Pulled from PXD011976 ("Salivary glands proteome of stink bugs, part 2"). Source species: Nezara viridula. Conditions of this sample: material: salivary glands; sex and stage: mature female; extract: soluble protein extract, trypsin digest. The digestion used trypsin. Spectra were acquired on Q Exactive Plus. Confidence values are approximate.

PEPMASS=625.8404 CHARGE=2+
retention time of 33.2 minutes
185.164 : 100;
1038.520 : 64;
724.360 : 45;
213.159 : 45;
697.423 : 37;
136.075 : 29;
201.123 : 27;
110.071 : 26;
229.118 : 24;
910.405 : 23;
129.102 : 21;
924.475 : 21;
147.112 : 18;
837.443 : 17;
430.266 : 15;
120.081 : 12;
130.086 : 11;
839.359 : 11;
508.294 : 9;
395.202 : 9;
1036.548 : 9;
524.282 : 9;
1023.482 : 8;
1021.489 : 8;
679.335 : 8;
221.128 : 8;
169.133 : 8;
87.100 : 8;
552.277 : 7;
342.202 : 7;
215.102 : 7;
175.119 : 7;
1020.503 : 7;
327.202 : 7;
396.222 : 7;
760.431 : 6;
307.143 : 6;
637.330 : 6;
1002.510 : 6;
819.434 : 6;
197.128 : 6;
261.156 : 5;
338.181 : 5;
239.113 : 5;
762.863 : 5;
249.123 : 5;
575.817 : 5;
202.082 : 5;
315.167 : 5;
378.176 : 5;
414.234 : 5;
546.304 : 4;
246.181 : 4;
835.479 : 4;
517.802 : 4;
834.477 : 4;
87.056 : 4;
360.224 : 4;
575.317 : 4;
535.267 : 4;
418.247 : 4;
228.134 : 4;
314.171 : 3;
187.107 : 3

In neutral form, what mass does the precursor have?
Multiplying (m/z − 1.00728) by 2 gives a neutral mass of 1249.666 Da.

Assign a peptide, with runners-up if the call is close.
#1 VINSLSELGYR (confidence 99%)

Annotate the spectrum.
a2 at 185.164, y9 at 1038.520, y6 at 724.360, b2 at 213.159, immonium Y at 136.075, internal SL at 201.123, y8 at 924.475, y7 at 837.443, y3 at 395.202, y9-NH3 at 1021.489, y1 at 175.119, y9-H2O at 1020.503, b3 at 327.202, b4-H2O at 396.222, y5 at 637.330, y7-H2O at 819.434, y2 at 338.181, internal NS at 202.082, internal INS at 315.167, y3-NH3 at 378.176, b4 at 414.234, immonium N at 87.056, internal IN at 228.134
Another precursor seems to contribute: DIIAC[+57.0215]GFDVNK, charge 2, m/z 626.31; its peaks: y1 at 147.112, b2 at 229.118, y2 at 261.156, b3 at 342.202, y3 at 360.224, y6 at 679.335, y8 at 910.405